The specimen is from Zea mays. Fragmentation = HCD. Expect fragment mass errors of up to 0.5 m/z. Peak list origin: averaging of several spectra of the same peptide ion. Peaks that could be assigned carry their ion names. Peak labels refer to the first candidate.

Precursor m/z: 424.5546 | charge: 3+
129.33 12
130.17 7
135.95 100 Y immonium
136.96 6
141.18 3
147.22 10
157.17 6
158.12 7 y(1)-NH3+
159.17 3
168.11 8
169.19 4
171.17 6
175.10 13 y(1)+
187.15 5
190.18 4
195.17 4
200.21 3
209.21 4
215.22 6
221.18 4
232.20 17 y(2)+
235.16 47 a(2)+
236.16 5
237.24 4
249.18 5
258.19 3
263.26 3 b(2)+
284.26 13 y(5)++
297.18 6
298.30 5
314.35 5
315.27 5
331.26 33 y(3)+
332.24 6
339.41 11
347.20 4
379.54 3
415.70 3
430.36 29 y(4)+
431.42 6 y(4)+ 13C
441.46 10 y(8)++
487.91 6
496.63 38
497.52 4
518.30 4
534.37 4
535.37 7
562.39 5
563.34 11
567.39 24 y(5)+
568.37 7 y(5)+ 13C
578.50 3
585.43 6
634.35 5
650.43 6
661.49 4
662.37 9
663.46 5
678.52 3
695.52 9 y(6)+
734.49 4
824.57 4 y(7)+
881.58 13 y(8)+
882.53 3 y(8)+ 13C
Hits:
1) YVQGEQHVVGR, probability 99%
PTMs: none; Intensity explained: 54%